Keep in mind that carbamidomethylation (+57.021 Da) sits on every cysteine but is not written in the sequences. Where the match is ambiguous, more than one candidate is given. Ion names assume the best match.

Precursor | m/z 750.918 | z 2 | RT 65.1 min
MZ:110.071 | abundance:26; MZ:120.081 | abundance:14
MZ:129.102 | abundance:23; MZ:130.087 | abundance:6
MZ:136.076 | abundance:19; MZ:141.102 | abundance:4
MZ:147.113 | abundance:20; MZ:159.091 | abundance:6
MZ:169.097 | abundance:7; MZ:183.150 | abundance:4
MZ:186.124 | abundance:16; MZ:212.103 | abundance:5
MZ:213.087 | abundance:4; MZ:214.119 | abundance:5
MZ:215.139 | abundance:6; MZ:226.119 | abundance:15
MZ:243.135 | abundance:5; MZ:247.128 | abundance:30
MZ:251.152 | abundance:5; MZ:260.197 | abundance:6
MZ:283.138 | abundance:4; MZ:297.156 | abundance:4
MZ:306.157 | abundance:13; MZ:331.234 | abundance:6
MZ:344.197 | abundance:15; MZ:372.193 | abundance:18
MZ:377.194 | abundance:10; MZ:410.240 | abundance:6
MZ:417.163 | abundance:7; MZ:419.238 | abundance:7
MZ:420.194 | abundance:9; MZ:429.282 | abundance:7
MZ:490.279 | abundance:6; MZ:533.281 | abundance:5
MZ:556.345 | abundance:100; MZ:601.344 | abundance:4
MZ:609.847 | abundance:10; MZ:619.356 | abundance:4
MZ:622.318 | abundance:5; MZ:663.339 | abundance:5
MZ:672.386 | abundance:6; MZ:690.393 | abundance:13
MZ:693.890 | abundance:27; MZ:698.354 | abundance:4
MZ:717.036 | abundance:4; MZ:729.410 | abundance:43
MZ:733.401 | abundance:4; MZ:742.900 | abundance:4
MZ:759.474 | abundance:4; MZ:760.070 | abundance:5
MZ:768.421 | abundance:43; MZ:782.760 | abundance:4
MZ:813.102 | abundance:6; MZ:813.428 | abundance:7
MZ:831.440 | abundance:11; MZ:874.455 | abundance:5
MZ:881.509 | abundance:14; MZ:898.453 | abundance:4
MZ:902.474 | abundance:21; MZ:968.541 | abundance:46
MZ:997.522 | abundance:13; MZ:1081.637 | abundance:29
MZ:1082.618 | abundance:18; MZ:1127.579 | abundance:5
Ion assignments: y1 +K at 147.11, y2 +L at 260.20, y3 +A at 331.23, y5 +PQ at 556.35, y7 +PD at 768.42, y8 +L at 881.51, y9 +S at 968.54, y11 2+ +HL at 609.85, y13 2+ +PA at 693.89, b2 +(+43.01)-AP at 212.10, b3 +A at 283.14, b4 +H at 420.19, b5 +L at 533.28, b7 +SL at 733.40, y1-H2O at 129.10, y1-NH3 at 130.09, internal-PA-CO at 141.10, internal-PA at 169.10, internal-PD at 213.09, internal-PQ at 226.12, internal-HL at 251.15, internal-PQA at 297.16, internal-PAH at 306.16, internal-PQAL at 410.24, internal-PAHL at 419.24, internal-PAHLSL at 619.36, internal-PDPQAL at 622.32, imm(H) at 110.07
Proposed sequence: (+43.01)-APAHLSLPDPQALK (fairly confident, 90%)
Elemental formula: C67H109N19O20 | Theoretical neutral mass: 1499.8096 Da | Explained intensity: 53% | Protein's organism: Homo sapiens | Precursor neutral mass: 1499.821 Da | Residues whose order the peaks leave open: P8-D9, P10-Q11

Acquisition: Sample species: Homo sapiens. Digested with trypsin. Precursor fragmentation: HCD.